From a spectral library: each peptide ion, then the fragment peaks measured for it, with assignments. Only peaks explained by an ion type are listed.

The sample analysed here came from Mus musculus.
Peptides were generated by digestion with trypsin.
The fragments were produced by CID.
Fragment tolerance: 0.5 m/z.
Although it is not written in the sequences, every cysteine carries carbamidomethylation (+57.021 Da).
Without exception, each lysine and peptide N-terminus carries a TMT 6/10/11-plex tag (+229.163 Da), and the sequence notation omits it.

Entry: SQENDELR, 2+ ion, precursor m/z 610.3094
1. (601.5 100%) "prec-H2O++"
2. (1045.3 84%) "b7+"
3. (574.3 45%) "b3+"
4. (646.3 24%) "y5+"
5. (1046.5 17%) "b7+ isotope"
6. (175.1 14%) "y1+"
7. (445.2 12%) "b2+"
8. (288.2 11%) "y2+"
9. (903.3 8%) "y7+"
10. (1028.4 4%) "b7-NH3+"
Confidence: 0.85
Not ruled out: SQEDNELR, probability 0.10

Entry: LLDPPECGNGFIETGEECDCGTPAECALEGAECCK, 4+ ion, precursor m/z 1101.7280
1. (862.5 100%) "y13++"
2. (571.3 89%) "b3+"
3. (1317.0 54%) "y21++"
4. (696.2 49%) "y3+"
5. (1431.8 48%) "y23++"
6. (1159.1 45%) "y18++"
7. (1341.3 39%) "b22++"
8. (825.3 38%) "y4+"
9. (1367.2 36%) "y22++"
10. (953.3 35%) "y6+"
11. (572.3 28%) "b3+ isotope"
12. (1079.0 23%) "y17++"
13. (954.4 20%) "y6+ isotope"
14. (1223.8 20%) "y19++"
15. (894.4 19%) "b6+"
16. (826.3 18%) "y4+ isotope"
17. (1082.4 17%) "y7+"
18. (456.3 17%) "b2+"
19. (1429.5 16%) "b11+"
20. (1542.7 16%) "b12+"
21. (1288.2 16%) "y20++"
22. (697.1 12%) "y3+ isotope"
23. (1430.4 12%) "b11+ isotope"
24. (1044.8 11%) "b17++"
25. (1480.7 11%) "b25-H2O++"
26. (376.3 11%) "y1+"
Confidence: 0.99